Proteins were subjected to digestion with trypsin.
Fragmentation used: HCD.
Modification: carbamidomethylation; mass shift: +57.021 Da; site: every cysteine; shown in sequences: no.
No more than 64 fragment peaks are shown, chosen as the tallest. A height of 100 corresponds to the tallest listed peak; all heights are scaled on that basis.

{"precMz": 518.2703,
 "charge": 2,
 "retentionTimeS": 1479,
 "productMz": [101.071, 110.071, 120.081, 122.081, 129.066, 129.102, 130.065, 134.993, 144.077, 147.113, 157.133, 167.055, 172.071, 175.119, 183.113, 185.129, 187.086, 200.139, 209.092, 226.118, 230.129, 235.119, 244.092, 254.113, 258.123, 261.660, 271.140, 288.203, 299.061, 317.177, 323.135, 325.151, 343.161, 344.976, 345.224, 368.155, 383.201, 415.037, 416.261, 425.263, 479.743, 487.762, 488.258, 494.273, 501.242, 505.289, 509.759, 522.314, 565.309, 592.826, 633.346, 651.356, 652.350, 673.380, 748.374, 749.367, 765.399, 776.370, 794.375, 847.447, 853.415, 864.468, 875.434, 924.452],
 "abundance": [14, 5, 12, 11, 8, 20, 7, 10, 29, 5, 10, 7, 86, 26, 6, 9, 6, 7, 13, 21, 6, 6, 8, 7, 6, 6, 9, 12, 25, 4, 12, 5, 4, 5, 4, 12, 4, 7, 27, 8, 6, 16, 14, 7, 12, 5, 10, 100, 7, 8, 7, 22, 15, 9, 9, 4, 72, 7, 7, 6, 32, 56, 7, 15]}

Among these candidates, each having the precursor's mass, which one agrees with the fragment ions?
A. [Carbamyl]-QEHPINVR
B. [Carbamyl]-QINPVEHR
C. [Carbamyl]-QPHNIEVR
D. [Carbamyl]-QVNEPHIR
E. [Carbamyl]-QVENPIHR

D; [Carbamyl]-QVNEPHIR.

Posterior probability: 99%
Annotation: 101.07 Imm-Q, 110.07 Imm-H, 144.08 a1, 172.07 b1, 175.12 y1, 235.12 PH internal, 244.09 NE internal, 254.11 b2-NH3, 261.66 y4^2, 271.14 b2, 288.20 y2, 317.18 y5-H2O^2, 325.15 VNE-H2O internal, 343.16 VNE internal, 368.16 b3-NH3, 383.20 y6^2, 425.26 y3, 505.29 y4-NH3, 509.76 prec-NH3^2, 522.31 y4, 633.35 y5-H2O, 651.36 y5, 748.37 y6-NH3, 765.40 y6, 847.45 y7-NH3, 864.47 y7